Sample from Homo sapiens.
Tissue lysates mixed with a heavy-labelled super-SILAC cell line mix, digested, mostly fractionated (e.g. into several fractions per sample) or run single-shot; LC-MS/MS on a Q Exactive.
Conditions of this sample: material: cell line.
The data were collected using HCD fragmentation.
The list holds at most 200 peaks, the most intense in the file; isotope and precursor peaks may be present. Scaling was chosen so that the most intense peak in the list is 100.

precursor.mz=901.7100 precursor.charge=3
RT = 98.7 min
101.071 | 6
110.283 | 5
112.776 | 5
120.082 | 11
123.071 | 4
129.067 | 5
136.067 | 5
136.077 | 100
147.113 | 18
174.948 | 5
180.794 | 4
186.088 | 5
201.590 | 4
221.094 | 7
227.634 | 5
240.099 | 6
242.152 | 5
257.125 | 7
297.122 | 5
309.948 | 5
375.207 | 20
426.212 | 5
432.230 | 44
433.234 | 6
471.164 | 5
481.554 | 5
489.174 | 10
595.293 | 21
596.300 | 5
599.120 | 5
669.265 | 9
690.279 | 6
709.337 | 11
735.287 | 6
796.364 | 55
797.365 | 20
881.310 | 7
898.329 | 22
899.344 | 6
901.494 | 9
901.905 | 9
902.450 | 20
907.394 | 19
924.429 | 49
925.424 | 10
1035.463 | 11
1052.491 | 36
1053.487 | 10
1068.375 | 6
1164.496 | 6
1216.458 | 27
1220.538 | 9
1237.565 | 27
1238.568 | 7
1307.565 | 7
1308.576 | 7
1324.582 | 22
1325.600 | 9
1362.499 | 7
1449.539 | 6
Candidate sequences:
1. YGGGGNYNDFGNYSGQQQSNYGPMK [0.90]
PTMs: none
Cleavages seen: 13 of 24
From protein: Heterogeneous nuclear ribonucleoprotein A3 (HNRNPA3, P51991)
Taxon: Homo sapiens
Fragment matches: 147.11 [y1]; 375.21 [y3]; 432.23 [y4]; 595.29 [y5]; 709.34 [y6]; 796.36 [y7]; 924.43 [y8]; 1052.49 [y9]; 1237.57 [y11]; 221.09 [b2]; 669.27 [b7]; 898.33 [b9]; 1216.46 [b12]; 907.39 [y8-NH3]; 1035.46 [y9-NH3]; 1220.54 [y11-NH3]; 1307.57 [y12-NH3]; 489.17 [b6-NH3]; 881.31 [b9-NH3]; 1362.50 [b13-NH3]; 1449.54 [b14-NH3]; 186.09 [int. GQ]; 257.13 [int. QQ]; 101.07 [imm. Q]; 120.08 [imm. F]; 136.08 [imm. Y]; 433.23 [y4 isotope]; 596.30 [y5 isotope]; 797.37 [y7 isotope]; 925.42 [y8 isotope]; 1053.49 [y9 isotope]; 1238.57 [y11 isotope]; 1308.58 [y12-NH3 isotope]